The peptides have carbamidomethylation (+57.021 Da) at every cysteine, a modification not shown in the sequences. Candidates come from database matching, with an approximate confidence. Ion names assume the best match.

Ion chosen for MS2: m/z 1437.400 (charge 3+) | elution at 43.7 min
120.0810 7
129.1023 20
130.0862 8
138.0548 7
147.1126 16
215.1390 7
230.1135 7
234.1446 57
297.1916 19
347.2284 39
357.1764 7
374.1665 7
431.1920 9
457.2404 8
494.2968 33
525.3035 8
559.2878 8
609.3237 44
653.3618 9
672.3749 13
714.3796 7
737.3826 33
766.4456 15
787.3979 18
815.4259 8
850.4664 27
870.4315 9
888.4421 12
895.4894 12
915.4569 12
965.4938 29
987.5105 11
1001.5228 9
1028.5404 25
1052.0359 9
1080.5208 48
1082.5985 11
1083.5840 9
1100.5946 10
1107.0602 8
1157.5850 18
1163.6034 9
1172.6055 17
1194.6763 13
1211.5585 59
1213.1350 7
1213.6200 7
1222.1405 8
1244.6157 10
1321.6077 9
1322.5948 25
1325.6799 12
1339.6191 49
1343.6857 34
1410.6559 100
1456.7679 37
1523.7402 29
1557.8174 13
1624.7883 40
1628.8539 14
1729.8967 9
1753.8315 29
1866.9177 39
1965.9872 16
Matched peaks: 1410.6559 y12 | 1211.5585 y10 | 234.1446 y2 | 1339.6191 y11 | 1080.5208 y9 | 609.3237 y5 | 1624.7883 y14 | 1866.9177 y16 | 347.2284 y3 | 1456.7679 b13 | 1343.6857 b12 | 737.3826 y6 | 494.2968 y4 | 1753.8315 y15 | 1523.7402 y13 | 965.4938 y8 | 850.4664 y7 | 1322.5948 y11-NH3 | 1028.5404 b9 | 129.1023 y1-H2O | 297.1916 PAK internal | 1157.5850 b10 | 787.3979 b7 | 1172.6055 b22++ | 1965.9872 y17 | 147.1126 y1 | 1628.8539 b15 | 672.3749 b6 | 1557.8174 b14 | 1325.6799 b12-H2O | 915.4569 b8 | 1244.6157 b11 | 1052.0359 b20++ | 653.3618 PAKLDQ internal | 1729.8967 b16 | 1321.6077 y11-H2O | 1163.6034 b22-H2O++ | 431.1920 b4 | 1107.0602 b21-H2O++ | 1222.1405 b23++ | 130.0862 y1-NH3 | 525.3035 PAKLD internal | 559.2878 b5 | 457.2404 NTQL internal | 1213.1350 b23-H2O++ | 374.1665 TSAN internal | 357.1764 LDQ internal | 120.0810 F immonium | 215.1390 IT internal | 1213.6200 b23-NH3++ | 230.1135 TQ internal
Best candidate: FDPAKLDQIESVITATSANTQLVLETLAQMDDLQDFLSK via the M+1 peak
Confidence in the match: 90%
Mods: none | Theoretical neutral mass: 4308.1723 Da | Intensity explained: 90% | Bonds covered: 31 of 38 | Species: Homo sapiens | Measured neutral mass: 4309.178 Da (M+1 peak) | Order not shown by the fragments: F1-A4, S17-T20, Q21-L22

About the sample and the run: The sample was obtained from Homo sapiens. Sample conditions: material: blood plasma; clinical group: obesity; extract: undepleted plasma digest. Digestion: trypsin. Fragmentation: HCD.